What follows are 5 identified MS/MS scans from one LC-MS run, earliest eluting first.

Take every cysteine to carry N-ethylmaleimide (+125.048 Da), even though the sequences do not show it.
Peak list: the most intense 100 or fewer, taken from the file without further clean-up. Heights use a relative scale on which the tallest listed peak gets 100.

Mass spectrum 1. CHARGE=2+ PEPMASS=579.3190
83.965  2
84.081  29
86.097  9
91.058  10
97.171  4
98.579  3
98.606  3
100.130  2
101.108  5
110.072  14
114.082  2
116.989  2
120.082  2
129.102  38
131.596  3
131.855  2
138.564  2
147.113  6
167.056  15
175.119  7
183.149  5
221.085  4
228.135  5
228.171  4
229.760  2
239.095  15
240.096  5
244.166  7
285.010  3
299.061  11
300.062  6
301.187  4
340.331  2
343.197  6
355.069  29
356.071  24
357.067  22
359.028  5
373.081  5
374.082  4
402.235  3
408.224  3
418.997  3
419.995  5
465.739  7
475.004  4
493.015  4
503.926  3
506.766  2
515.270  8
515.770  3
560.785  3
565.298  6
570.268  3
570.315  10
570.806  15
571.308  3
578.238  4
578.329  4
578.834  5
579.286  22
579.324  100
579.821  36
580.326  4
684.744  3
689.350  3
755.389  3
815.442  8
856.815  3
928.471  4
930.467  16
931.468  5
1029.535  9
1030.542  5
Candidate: KVDHIYTGPK
Posterior probability: 99%
Molecular formula: C53H84N14O15
Neutral mass: 1156.623 Da
Peak labels:
mz,ion
147.11,y1
244.17,y2
301.19,y3
402.24,y4
565.30,y5
815.44,y7
408.22,y7 2+
930.47,y8
465.74,y8 2+
1029.54,y9
515.27,y9 2+
228.17,b2
343.20,b3
129.10,y1-H2O
101.11,a1
570.32,prec-H2O 2+
570.81,prec-NH3 2+
579.32,prec 2+
84.08,imm. K-NH3
86.10,imm. L/I
110.07,imm. H
515.77,y9 2+ isotope
571.31,prec-NH3 2+ isotope
579.82,prec 2+ isotope
580.33,prec 2+ 2nd isotope
931.47,y8 isotope
1030.54,y9 isotope

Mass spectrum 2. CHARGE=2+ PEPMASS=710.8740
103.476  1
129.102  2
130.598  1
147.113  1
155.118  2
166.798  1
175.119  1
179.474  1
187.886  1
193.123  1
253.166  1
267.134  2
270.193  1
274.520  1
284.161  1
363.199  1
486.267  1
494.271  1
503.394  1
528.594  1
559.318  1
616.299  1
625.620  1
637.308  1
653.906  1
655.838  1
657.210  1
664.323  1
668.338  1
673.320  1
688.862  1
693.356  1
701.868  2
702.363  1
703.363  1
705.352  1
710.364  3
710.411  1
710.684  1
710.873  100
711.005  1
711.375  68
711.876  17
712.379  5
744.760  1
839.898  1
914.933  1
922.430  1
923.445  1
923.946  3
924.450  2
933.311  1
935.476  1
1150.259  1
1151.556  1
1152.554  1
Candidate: LRSEGLTATETSR
Posterior probability: 90%
Molecular formula: C57H101N19O23
Neutral mass: 1419.733 Da
Peak labels:
mz,ion
175.12,y1
363.20,y3
664.32,y6
935.48,y9
1151.56,y11
270.19,b2
486.27,b4
253.17,b2-NH3
701.87,prec-H2O 2+
710.87,prec 2+
702.36,prec-H2O 2+ isotope
711.38,prec 2+ isotope
711.88,prec 2+ 2nd isotope
712.38,prec 2+ 3rd isotope
1152.55,y11 isotope

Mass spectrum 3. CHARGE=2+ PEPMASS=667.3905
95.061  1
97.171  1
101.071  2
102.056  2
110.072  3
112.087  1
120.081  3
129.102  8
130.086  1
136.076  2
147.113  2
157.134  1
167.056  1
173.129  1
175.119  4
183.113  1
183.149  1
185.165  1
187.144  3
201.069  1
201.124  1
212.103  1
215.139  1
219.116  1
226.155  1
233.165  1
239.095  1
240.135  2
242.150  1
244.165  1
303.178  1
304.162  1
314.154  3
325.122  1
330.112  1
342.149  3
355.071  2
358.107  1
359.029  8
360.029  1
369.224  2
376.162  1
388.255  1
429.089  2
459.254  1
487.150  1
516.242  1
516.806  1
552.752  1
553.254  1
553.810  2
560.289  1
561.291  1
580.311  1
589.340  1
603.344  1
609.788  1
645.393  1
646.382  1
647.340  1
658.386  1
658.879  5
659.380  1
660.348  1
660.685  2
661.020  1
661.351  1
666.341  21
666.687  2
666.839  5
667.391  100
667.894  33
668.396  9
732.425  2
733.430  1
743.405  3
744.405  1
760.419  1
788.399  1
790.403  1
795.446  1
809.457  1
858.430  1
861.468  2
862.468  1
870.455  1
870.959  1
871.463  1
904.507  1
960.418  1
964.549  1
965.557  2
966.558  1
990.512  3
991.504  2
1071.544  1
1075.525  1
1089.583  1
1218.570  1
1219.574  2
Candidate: KVFFSSIRPPR
Posterior probability: 98%
Molecular formula: C63H100N18O14
Taxon: Drosophila melanogaster
Neutral mass: 1332.766 Da
Peak labels:
mz,ion
175.12,y1
369.22,y3
553.81,y9 2+
603.34,y10 2+
809.46,b7
965.56,b8
795.45,y7-NH3
1089.58,y9-NH3
658.39,prec-H2O 2+
658.88,prec-NH3 2+
667.39,prec 2+
112.09,imm. R-NH3
120.08,imm. F
659.38,prec-NH3 2+ isotope
667.89,prec 2+ isotope
668.40,prec 2+ 2nd isotope
966.56,b8 isotope

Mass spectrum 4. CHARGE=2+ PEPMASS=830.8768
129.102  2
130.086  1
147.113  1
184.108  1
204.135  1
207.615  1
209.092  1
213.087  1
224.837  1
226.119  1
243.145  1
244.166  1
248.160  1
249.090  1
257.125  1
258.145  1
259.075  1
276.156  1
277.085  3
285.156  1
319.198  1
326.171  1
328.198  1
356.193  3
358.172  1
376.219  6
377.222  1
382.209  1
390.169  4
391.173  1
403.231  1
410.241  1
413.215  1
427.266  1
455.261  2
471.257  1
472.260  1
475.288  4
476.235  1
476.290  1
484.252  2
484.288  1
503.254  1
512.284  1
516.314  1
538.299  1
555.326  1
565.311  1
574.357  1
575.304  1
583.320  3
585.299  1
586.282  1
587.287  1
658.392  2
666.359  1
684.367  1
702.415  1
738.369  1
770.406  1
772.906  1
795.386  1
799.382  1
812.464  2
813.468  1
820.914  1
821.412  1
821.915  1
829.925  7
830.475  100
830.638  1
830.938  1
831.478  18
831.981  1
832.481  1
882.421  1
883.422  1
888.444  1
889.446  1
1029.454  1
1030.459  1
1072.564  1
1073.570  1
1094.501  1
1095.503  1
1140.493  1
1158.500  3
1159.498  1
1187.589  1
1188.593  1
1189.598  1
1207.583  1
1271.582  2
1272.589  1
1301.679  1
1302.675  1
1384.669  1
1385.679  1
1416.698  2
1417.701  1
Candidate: M(ox)ELIEM(ox)SGYVAEEK
Posterior probability: 99%
Molecular formula: C70H113N15O27S2
Taxon: Drosophila melanogaster
Neutral mass: 1659.739 Da
Peak labels:
mz,ion
147.11,y1
276.16,y2
476.24,y4
575.30,y5
738.37,y6
795.39,y7
882.42,y8
1029.45,y9
1158.50,y10
1271.58,y11
1384.67,y12
277.09,b2
390.17,b3
503.25,b4
129.10,y1-H2O
130.09,y1-NH3
258.15,y2-H2O
1094.50,y10-CH4SO
1140.49,y10-H2O
1207.58,y11-CH4SO
213.09,b2-CH4SO
259.08,b2-H2O
326.17,b3-CH4SO
249.09,a2
391.17,b3 isotope
883.42,y8 isotope
1030.46,y9 isotope
1095.50,y10-CH4SO isotope
1159.50,y10 isotope
1272.59,y11 isotope
1385.68,y12 isotope
Probable second peptide in the scan: NKDIDALNEELQQK (2+, m/z 829.42): b2 243.15, b3 358.17, y3 403.23, b4 471.26, y4 516.31, b5 586.28, b7 770.41, y7 888.44, y9 1072.56, y10 1187.59

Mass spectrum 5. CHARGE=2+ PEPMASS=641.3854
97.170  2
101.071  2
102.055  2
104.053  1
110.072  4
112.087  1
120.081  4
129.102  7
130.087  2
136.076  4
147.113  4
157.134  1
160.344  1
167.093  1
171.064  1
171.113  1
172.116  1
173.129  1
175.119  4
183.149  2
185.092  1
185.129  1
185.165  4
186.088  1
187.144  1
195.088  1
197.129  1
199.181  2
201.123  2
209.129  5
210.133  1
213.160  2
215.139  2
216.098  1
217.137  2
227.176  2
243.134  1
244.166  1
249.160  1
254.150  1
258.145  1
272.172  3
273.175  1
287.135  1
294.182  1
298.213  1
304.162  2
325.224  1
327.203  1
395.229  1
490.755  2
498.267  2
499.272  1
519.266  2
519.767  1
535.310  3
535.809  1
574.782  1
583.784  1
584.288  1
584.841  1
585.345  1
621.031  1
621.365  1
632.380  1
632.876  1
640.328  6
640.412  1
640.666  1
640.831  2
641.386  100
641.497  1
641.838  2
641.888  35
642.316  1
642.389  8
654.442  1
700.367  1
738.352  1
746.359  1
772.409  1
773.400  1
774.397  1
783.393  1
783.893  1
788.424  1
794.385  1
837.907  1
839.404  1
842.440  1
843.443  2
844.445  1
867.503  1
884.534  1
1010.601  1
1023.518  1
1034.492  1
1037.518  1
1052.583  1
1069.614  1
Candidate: LVNATELIRPR
Posterior probability: 99%
Molecular formula: C56H100N18O16
Taxon: Drosophila melanogaster
Neutral mass: 1280.756 Da
Peak labels:
mz,ion
175.12,y1
272.17,y2
654.44,y5
884.53,y7
1069.61,y9
535.31,y9 2+
584.84,y10 2+
213.16,b2
327.20,b3
1010.60,b9
867.50,y7-NH3
1052.58,y9-NH3
185.17,a2
632.38,prec-H2O 2+
641.39,prec 2+
287.14,int NAT
102.06,imm. E
112.09,imm. R-NH3
273.18,y2 isotope
535.81,y9 2+ isotope
585.35,y10 2+ isotope
632.88,prec-H2O 2+ isotope
641.89,prec 2+ isotope
642.39,prec 2+ 2nd isotope

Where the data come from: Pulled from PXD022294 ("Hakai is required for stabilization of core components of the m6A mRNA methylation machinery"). Sample organism: Drosophila melanogaster. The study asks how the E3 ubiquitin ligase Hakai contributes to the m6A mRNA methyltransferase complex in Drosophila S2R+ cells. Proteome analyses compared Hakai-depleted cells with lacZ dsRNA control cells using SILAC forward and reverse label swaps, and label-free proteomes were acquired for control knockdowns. Sample details: strain: S2R+; material: cells; genotype: control knockdown (lacZ dsRNA). The sample was digested using trypsin. Acquisition: HCD on Q Exactive Plus.